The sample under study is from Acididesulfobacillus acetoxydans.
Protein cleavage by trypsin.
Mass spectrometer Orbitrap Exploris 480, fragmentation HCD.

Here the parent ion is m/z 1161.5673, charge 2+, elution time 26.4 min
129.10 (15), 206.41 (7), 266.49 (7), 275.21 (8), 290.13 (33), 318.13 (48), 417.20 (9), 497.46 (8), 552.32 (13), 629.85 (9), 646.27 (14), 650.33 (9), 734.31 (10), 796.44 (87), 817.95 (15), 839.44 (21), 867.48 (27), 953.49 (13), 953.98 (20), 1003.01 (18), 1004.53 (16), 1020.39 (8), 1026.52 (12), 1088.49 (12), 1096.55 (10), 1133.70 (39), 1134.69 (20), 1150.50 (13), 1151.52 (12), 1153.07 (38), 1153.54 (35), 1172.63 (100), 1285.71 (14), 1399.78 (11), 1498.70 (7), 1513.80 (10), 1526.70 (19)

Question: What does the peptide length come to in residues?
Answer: Peptide length = 20 residues.

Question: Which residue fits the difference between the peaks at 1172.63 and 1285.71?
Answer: Observed 113.08, residue mass 113.08, matched to leucine or isoleucine (L/I).

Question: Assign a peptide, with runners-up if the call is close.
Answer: MWVNDYNNLPAHAPFGGYKK (firm)

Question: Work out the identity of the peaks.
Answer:
mz,ion
275.21,y2
552.32,y5
796.44,y7
867.48,y8
1004.53,y9
1172.63,y11
1285.71,y12
1399.78,y13
1513.80,y14
953.49,y17 2+
1003.01,y18 2+
318.13,b2
417.20,b3
646.27,b5
1150.50,b9
1526.70,b13
129.10,y1-H2O
1020.39,b8-NH3
290.13,a2
1498.70,a13
1153.07,parent-NH3 2+
650.33,int PFGGYK
953.98,y17 2+ 13C

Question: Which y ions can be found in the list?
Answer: y2, y5, y7, y8, y9, y11, y12, y13, y14, y17 and y18.